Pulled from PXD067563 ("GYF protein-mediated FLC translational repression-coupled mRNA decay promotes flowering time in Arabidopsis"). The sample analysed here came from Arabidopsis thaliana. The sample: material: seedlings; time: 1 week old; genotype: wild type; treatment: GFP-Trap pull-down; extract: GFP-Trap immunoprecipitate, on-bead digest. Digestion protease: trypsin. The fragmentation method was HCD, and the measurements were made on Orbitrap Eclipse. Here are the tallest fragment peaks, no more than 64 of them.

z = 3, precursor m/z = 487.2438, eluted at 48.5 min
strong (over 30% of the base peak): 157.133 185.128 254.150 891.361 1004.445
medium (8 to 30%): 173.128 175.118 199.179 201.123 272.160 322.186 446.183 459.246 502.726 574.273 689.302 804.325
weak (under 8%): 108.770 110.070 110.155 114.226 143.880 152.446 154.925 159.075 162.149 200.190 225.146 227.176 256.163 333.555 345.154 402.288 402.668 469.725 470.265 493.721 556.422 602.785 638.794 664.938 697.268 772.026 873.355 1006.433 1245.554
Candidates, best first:
1. AIASLLSDDDHFR	99%
Calculated mass: 1458.7103 Da
Explained intensity: 88%
Cleavages seen: 10 of 12
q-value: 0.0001
Order taken from the database: A1-I2, S4-L5
Identified fragments: a2 at 157.133, y7 at 891.361, b2 at 185.128, internal IAS-H2O at 254.150, y8 at 1004.445, y3 at 459.246, internal SL-CO at 173.128, y8++ at 502.726, y7++ at 446.183, y5 at 689.302, y6 at 804.325, internal SL at 201.123, y1 at 175.118, internal IAS at 272.160, y4 at 574.273, internal LL-CO at 199.179, y2 at 322.186, y10++ at 602.785, y6++ at 402.668, y7-H2O at 873.355, b3 at 256.163, internal AS at 159.075, y5++ at 345.154, y8-H2O++ at 493.721, internal LL at 227.176, H immonium at 110.070